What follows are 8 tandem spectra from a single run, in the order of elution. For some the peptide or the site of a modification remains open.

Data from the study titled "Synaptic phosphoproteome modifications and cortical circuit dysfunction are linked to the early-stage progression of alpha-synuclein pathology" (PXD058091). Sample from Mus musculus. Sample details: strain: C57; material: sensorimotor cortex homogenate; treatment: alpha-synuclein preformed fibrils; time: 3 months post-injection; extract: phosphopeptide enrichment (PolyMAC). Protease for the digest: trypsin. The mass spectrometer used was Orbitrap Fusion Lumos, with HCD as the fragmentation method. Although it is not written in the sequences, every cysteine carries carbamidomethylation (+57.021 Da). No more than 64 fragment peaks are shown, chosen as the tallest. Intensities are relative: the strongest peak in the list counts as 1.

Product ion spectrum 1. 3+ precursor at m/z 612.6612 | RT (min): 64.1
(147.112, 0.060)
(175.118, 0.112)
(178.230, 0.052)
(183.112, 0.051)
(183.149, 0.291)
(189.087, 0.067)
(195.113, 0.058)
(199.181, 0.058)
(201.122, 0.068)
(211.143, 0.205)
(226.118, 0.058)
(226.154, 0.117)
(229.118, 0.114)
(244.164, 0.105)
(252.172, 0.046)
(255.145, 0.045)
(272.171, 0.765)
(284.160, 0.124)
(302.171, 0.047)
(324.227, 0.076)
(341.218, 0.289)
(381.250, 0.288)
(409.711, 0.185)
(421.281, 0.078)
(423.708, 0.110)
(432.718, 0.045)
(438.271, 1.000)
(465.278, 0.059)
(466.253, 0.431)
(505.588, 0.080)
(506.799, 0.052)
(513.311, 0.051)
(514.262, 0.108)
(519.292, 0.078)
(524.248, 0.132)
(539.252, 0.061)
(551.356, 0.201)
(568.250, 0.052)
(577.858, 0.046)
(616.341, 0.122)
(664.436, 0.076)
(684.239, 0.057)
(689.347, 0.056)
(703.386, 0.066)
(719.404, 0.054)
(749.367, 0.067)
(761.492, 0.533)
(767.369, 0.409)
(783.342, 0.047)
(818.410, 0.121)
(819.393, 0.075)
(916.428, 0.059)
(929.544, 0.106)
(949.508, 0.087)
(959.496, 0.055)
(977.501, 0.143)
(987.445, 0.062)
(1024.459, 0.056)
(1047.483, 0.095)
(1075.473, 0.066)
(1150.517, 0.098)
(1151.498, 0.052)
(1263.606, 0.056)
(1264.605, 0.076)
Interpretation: LDERPSS(ph)PIPLLPPPK (leaning); LDERPS(ph)SPIPLLPPPK (doubtful)
Marked peaks for the leading candidate:
  147.112 y1+
  183.149 internal PI-CO
  195.113 internal PP
  201.122 a2+
  211.143 internal PI
  226.154 y2-H2O+
  229.118 b2+
  244.164 y2+
  324.227 internal IPL
  341.218 y3+
  381.250 y7++
  421.281 internal PIPL
  432.718 b8-H3PO4++
  438.271 y4+
  514.262 b4+
  551.356 y5+
  664.436 y6+
  761.492 y7+
  767.369 b7-H3PO4+
  977.501 b9-H3PO4+
  1047.483 a9+
  1075.473 b9+

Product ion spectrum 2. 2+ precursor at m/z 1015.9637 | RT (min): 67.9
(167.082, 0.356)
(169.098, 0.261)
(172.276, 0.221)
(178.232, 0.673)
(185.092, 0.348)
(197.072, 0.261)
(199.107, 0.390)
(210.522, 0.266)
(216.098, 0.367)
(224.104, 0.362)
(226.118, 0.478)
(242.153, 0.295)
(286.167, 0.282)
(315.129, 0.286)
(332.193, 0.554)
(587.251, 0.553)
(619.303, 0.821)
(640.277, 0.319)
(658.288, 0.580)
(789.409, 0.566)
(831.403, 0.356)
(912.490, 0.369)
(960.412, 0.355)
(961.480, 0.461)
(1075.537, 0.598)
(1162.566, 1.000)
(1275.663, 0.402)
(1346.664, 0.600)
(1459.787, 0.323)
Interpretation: GSMES(ph)LALSNATGLSAEGGAK (leaning); GS(ph)MESLALSNATGLSAEGGAK (doubtful)
Marked peaks for the leading candidate:
  315.129 internal AEGG
  332.193 y4+
  587.251 b6-H3PO4+
  619.303 y7+
  658.288 b7-H3PO4+
  789.409 y9+
  1075.537 y12+
  1162.566 y13+
  1275.663 y14+
  1459.787 y16+

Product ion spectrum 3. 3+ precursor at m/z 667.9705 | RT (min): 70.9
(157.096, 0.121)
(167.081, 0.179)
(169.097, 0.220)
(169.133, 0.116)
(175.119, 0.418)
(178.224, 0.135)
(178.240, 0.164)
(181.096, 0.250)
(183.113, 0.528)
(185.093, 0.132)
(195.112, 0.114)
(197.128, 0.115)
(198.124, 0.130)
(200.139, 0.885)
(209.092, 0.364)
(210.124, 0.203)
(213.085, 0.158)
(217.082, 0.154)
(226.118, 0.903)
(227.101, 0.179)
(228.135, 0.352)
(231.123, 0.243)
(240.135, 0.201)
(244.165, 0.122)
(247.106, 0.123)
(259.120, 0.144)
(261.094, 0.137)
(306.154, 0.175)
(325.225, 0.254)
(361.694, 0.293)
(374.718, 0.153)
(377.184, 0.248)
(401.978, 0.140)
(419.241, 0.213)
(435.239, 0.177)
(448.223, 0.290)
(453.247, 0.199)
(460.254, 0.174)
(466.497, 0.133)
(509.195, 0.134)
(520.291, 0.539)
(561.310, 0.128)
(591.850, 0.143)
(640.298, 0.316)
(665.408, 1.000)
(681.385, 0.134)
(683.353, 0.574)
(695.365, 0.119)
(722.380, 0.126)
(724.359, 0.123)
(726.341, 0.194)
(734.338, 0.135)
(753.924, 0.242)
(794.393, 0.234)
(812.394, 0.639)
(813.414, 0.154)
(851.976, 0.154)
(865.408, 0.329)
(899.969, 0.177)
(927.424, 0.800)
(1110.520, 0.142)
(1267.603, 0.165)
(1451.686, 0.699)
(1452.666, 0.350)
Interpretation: QVPQPSSAS(ph)LDEYTLMR (leaning); QVPQPSS(ph)ASLDEYTLMR (doubtful); QVPQPS(ph)SASLDEYTLMR (doubtful)
Marked peaks for the leading candidate:
  175.119 y1+
  200.139 a2+
  210.124 y3++
  228.135 b2+
  306.154 y2+
  419.241 y3+
  435.239 b4-H2O+
  453.247 b4+
  520.291 y4+
  683.353 y5+
  724.359 b7+
  726.341 y13-H3PO4++
  794.393 y6-H2O+
  812.394 y6+
  927.424 y7+
  1267.603 y11-H3PO4+
  1451.686 y13-H3PO4+

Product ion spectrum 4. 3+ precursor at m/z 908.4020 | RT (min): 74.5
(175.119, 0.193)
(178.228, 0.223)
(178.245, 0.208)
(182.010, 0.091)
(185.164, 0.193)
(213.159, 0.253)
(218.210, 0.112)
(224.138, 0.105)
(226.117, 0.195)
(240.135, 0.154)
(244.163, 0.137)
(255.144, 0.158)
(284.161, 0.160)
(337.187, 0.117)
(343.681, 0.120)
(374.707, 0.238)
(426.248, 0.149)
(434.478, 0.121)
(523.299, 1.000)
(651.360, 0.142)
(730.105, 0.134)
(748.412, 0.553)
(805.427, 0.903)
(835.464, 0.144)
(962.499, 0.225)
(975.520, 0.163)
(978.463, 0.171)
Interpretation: STLFLS(ph)TDAGDEDGGDSGLGPGAPPGPR (doubtful); S(ph)TLFLSTDAGDEDGGDSGLGPGAPPGPR (doubtful); STLFLSTDAGDEDGGDS(ph)GLGPGAPPGPR (doubtful); ST(ph)LFLSTDAGDEDGGDSGLGPGAPPGPR (doubtful)
Marked peaks for the leading candidate:
  175.119 y1+
  226.117 internal PGA
  255.144 y2-NH3+
  284.161 b3-H2O+
  374.707 y8++
  426.248 y4+
  523.299 y5+
  651.360 y7+
  748.412 y8+
  805.427 y9+
  975.520 y11+

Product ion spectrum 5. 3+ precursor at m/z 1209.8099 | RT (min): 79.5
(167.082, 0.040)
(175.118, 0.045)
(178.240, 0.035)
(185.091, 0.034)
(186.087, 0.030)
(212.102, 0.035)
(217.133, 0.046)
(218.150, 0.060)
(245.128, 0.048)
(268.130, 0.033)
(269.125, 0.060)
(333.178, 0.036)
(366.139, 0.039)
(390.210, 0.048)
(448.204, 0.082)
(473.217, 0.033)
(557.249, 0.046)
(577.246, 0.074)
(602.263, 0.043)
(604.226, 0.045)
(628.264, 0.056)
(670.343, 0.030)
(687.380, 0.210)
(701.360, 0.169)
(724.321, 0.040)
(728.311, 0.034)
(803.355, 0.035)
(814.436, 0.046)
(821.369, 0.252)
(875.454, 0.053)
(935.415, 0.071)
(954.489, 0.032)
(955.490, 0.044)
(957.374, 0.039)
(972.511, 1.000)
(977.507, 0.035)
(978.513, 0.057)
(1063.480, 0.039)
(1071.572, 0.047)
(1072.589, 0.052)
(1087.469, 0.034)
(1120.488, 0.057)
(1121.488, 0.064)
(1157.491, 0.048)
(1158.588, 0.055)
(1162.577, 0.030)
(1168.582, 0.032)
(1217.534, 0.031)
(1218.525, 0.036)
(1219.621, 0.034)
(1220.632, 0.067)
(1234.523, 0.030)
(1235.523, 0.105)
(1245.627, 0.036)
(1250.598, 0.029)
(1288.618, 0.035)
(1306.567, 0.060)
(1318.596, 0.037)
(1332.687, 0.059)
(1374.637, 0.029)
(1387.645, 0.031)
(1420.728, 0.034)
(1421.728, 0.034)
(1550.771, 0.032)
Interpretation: GQTY(ph)ATEWSDDESGNPFGGNEANGGANPFEDDAK (doubtful); GQTYAT(ph)EWSDDESGNPFGGNEANGGANPFEDDAK (doubtful); GQTYATEWS(ph)DDESGNPFGGNEANGGANPFEDDAK (doubtful); GQT(ph)YATEWSDDESGNPFGGNEANGGANPFEDDAK (doubtful)
Marked peaks for the leading candidate:
  186.087 b2+
  218.150 y2+
  269.125 b3-H2O+
  333.178 y3+
  448.204 y4+
  473.217 internal PFGGN
  577.246 y5+
  604.226 internal PFEDD
  724.321 y6+
  803.355 y16++
  821.369 y7+
  935.415 y8+
  1063.480 y10+
  1120.488 y11+
  1121.488 y11+ M+1
  1234.523 y12+

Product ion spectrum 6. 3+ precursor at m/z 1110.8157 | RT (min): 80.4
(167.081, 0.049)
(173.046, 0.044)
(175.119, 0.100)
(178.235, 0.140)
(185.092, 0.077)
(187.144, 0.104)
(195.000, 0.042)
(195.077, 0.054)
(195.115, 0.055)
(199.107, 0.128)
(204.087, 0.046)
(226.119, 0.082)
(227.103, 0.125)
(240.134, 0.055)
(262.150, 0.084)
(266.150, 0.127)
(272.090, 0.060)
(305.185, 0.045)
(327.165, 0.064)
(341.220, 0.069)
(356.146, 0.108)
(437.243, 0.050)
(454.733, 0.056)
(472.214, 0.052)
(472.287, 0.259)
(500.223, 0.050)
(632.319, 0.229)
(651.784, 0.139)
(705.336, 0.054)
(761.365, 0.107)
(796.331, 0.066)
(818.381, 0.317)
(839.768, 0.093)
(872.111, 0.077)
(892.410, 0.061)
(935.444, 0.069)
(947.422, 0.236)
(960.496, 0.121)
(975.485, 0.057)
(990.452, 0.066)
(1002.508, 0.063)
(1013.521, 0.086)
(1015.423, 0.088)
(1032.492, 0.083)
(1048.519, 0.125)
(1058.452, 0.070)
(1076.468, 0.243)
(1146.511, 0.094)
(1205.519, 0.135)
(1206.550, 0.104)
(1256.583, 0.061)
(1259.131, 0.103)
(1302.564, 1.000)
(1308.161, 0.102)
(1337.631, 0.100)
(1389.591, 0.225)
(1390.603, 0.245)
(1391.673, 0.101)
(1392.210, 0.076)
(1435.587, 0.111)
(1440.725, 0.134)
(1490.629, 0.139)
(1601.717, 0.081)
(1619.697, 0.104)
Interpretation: KISS(ph)ESFSSLSSDYLETSPEEEGECPLSR (doubtful); KISSES(ph)FSSLSSDYLETSPEEEGECPLSR (doubtful); KIS(ph)SESFSSLSSDYLETSPEEEGECPLSR (doubtful); KISSESFS(ph)SLSSDYLETSPEEEGECPLSR (doubtful)
Marked peaks for the leading candidate:
  167.081 internal SP-H2O
  175.119 y1+
  185.092 internal SP
  199.107 internal PE-CO
  227.103 internal PE
  262.150 y2+
  356.146 internal PEE
  472.287 y4+
  632.319 y5+
  651.784 y11++
  761.365 y6+
  818.381 y7+
  935.444 b9-H3PO4+
  947.422 y8+
  1015.423 b9-H2O+
  1048.519 b10-H3PO4+
  1058.452 y9-H2O+
  1076.468 y9+
  1146.511 b10+
  1205.519 y10+
  1302.564 y11+
  1337.631 b13-H3PO4+
  1389.591 y12+
  1390.603 y12+ M+1
  1435.587 b13+
  1490.629 y13+
  1619.697 y14+

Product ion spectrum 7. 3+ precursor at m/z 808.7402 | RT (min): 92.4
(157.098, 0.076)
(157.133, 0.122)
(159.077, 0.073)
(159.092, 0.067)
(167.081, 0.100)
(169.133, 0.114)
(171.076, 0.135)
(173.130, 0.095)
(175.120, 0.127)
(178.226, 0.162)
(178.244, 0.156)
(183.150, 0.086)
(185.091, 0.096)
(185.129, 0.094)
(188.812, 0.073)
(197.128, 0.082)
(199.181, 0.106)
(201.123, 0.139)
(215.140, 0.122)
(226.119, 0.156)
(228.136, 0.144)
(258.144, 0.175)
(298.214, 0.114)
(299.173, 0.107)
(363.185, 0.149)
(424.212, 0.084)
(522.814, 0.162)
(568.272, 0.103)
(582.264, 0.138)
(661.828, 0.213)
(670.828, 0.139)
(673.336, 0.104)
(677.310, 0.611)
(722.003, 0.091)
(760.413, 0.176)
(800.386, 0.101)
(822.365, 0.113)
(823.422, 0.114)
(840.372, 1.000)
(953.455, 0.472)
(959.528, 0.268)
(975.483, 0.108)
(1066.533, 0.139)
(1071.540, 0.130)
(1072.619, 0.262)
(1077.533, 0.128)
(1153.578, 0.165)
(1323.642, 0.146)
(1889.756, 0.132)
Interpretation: LALLIHNDS(ph)LTSLIYGEQSEK (fairly confident)
Matched intensity: 55% | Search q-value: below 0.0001
Marked peaks:
  157.133 a2+
  173.130 internal SL-CO
  185.129 b2+
  197.128 internal LT-H2O
  201.123 internal SL
  215.140 internal LT
  258.144 y2-H2O+
  298.214 b3+
  363.185 y3+
  670.828 b12-H2O++
  677.310 y6+
  822.365 y7-H2O+
  840.372 y7+
  953.455 y8+
  959.528 b9-H3PO4+
  1066.533 y9+
  1071.540 y19-H3PO4++
  1072.619 b10-H3PO4+
  1153.578 y10+

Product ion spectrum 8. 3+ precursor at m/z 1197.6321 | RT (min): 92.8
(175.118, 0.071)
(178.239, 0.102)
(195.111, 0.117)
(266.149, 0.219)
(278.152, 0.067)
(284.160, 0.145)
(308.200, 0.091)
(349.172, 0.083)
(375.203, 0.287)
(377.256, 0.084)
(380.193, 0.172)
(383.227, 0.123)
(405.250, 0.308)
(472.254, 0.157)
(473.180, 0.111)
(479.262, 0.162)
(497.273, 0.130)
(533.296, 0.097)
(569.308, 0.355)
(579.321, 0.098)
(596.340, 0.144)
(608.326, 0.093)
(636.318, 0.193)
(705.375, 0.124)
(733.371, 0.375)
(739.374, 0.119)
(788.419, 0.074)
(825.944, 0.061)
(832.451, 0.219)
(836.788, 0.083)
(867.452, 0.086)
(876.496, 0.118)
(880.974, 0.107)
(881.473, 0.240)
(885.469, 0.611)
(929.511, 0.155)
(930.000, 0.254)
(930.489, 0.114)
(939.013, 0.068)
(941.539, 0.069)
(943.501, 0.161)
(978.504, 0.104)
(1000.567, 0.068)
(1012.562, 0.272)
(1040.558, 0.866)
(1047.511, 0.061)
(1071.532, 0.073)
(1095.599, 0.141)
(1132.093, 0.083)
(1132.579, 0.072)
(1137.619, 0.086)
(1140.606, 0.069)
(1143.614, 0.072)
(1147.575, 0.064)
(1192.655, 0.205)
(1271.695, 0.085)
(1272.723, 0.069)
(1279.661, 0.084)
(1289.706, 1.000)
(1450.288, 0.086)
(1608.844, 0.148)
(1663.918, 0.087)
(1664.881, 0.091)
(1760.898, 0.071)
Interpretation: VNPSVVPPPLPCAPPLPPPPPT(ph)PPPLPPASALSDK (fairly confident)
Matched intensity: 49% | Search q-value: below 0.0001
Marked peaks:
  266.149 internal APP
  284.160 internal PSV
  308.200 internal PPL
  349.172 y3+
  380.193 b4-H2O+
  383.227 internal PSVV
  405.250 internal PPPL
  473.180 internal PPPT(ph)
  479.262 b5-H2O+
  497.273 b5+
  533.296 y5+
  579.321 b6-NH3+
  596.340 b6+
  636.318 internal PPLPCA
  788.419 y8+
  832.451 y17-H3PO4++
  867.452 y9-H2O+
  880.974 y18-H3PO4++
  885.469 y9+
  929.511 y19-H3PO4++
  978.504 y19++
  1000.567 b10+
  1095.599 y11+
  1132.093 y22++
  1192.655 y12+
  1271.695 y13-H2O+
  1289.706 y13+
  1663.918 y17-H3PO4+